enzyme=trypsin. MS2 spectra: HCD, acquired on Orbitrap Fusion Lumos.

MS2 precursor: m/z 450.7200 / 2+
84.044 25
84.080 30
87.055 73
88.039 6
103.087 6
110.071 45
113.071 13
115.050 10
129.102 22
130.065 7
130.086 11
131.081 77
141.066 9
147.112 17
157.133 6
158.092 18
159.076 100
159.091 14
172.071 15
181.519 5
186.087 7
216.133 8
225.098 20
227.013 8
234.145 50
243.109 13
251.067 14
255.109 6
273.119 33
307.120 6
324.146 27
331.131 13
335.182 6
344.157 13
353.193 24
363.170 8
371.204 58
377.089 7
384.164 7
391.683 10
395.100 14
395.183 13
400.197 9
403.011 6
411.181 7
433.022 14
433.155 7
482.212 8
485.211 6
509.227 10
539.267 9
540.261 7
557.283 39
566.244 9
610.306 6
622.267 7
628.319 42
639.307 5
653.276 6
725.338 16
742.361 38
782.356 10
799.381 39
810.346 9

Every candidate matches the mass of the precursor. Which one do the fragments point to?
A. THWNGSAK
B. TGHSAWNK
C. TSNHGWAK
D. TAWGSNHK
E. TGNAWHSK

Which one? E, TGNAWHSK.

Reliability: near certain
Peak labels:
ion	m/z
imm. K-NH3	84.080
imm. N	87.055
imm. H	110.071
y1-H2O	129.102
y1-NH3	130.086
a2	131.081
b2-H2O	141.066
y1	147.112
internal NA-CO	158.092
b2	159.076
imm. W	159.091
internal GN	172.071
internal NA	186.087
y2-H2O	216.133
internal HS	225.098
y2	234.145
internal GNA	243.109
b3-H2O	255.109
b3	273.119
internal WH	324.146
b4	344.157
y3-H2O	353.193
y6-NH3++	363.170
y3	371.204
y7-NH3++	391.683
internal AWH	395.183
y7++	400.197
internal AWHS	482.212
internal NAWH	509.227
y4-H2O	539.267
y4-NH3	540.261
y4	557.283
y5-H2O	610.306
y5	628.319
y6-NH3	725.338
y6	742.361
y7-NH3	782.356
y7	799.381